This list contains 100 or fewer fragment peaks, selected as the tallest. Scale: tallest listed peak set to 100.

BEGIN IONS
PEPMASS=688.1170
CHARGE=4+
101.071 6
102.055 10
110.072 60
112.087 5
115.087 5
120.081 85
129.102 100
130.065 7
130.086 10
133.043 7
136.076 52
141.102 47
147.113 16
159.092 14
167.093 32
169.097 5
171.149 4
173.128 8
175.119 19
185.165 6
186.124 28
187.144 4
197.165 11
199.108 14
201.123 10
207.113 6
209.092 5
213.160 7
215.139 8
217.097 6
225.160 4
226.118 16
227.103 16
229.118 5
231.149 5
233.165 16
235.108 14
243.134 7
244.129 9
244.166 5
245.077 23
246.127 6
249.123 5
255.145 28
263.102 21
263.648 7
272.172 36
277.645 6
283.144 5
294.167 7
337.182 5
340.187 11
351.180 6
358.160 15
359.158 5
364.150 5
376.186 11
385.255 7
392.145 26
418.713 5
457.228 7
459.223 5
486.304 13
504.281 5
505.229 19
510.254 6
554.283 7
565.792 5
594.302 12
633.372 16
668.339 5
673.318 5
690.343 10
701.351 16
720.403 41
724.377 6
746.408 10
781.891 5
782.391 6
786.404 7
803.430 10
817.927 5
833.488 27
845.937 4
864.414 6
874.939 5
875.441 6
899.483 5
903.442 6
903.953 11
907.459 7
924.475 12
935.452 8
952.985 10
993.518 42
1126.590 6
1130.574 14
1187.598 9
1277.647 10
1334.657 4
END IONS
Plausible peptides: {"KLFDE[+57.0215]LVVDKDLFHC[+57.0215]LSFTIPR": "very low", "KLFDELVVDKDLFH[+57.0215]C[+57.0215]LSFTIPR": "very low", "[+57.0215]-KLFDELVVDKDLFHC[+57.0215]LSFTIPR": "very low"}
Observed mass: 2748.439 Da
Annotation for the leading candidate: {"imm. H": 110.072, "imm. R-NH3": 112.087, "imm. F": 120.081, "imm. C(cam)": 133.043, "y1": 175.119, "b3-H2O++": 186.124, "b2-NH3": 225.160, "b4-NH3++": 244.129, "y2-NH3": 255.145, "y2": 272.172, "internal DKD": 359.158, "internal LFD": 376.186, "y3": 385.255, "y4": 486.304, "b4": 504.281, "y9++": 565.792, "y5": 633.372, "b5-NH3": 673.318, "b5": 690.343, "y6": 720.403, "b6-NH3": 786.404, "b6": 803.430, "y7": 833.488, "y14++": 874.939, "y14++ iso1": 875.441, "y15++": 924.475, "y8": 993.518, "y9": 1130.574, "y10": 1277.647}

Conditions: This one is from Rattus norvegicus. Experimental condition: method: nanoLC-MS/MS, data-dependent acquisition, label-free. Protein cleavage by trypsin.